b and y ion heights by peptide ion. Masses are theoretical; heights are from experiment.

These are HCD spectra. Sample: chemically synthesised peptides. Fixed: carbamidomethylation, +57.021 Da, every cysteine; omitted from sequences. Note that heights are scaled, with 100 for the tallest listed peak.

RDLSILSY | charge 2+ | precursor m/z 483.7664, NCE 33
182.081 [100] <y1>
269.113 [69] <y2>
272.135 [3] <b2>
393.229 [3] <b7²⁺>
472.251 [24] <b4>
585.336 [98] <b5>
698.420 [85] <b6>
785.452 [37] <b7>

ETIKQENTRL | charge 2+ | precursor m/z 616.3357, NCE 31
231.098 [16] <b2>
389.251 [6] <y3>
444.749 [41] <y7²⁺>
501.291 [18] <y8²⁺>
503.294 [12] <y4>
550.788 [25] <b9²⁺>
551.814 [7] <y9²⁺>
600.335 [5] <b5>
632.336 [37] <y5>
760.395 [100] <y6>
888.490 [60] <y7>
1001.574 [11] <y8>

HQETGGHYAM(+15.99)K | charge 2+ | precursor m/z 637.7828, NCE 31
266.125 [100] <b2>
294.148 [40] <y2>
365.185 [26] <y3>
374.162 [20] <b7²⁺>
395.167 [23] <b3>
455.694 [18] <b8²⁺>
491.212 [50] <b9²⁺>
528.249 [29] <y4>
564.730 [41] <b10²⁺>
569.253 [24] <y10²⁺>
610.258 [14] <b6>
747.317 [16] <b7>
779.350 [13] <y7>
880.398 [29] <y8>
910.380 [32] <b8>
981.417 [29] <b9>
1009.441 [48] <y9>
1137.499 [25] <y10>

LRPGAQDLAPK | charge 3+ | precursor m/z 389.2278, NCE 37
147.113 [24] <y1>
244.166 [100] <y2>
248.156 [4] <b5²⁺>
270.192 [31] <b2>
315.203 [21] <y3>
424.267 [31] <b4>
428.287 [6] <y4>
495.304 [22] <b5>
543.314 [7] <y5>
623.362 [2] <b6>
738.389 [12] <b7>